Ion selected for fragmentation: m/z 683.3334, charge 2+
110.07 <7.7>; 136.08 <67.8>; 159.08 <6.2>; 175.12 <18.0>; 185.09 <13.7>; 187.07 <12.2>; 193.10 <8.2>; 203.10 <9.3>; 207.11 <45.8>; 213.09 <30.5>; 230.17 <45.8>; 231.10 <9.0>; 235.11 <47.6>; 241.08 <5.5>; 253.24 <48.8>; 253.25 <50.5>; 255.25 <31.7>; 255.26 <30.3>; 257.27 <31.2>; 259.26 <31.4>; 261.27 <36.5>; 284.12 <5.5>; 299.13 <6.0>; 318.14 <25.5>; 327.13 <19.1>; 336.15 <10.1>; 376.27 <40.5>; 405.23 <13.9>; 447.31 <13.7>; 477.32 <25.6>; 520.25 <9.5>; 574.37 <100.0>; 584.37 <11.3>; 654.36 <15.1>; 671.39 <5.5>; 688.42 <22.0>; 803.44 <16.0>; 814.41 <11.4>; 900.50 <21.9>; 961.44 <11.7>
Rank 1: (tmt)-NQSATDDMVR 0.90
Mods: a TMT 6/10/11-plex tag on the N-terminus | Formula: C51[13C]4H93N16[15N]O21S | Calculated monoisotopic mass: 1364.6557 Da | Precursor mass error: -2.5 ppm | From protein: 4-coumarate--CoA ligase (MGAL_10B072428, A0A8B6F330) | Position in protein: 340-349 | Taxon: Mytilus galloprovincialis | Measured neutral mass: 1364.652 Da
Fragment ions: [(175.12, "y1"), (230.17, "whole tag"), (318.14, "y5++"), (405.23, "y3"), (520.25, "y4"), (961.44, "b7")]

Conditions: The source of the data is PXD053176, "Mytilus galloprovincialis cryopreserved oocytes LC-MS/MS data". The sample is from Mytilus galloprovincialis. The sample: material: oocytes; multiplexed conditions: seawater control, DMSO 1.5 M, ethylene glycol 1.5 M, each cryoprotectant with flash freezing or monitored slow freezing; fraction: 1. Proteolytic enzyme: trypsin. Instrument | LTQ Orbitrap Elite.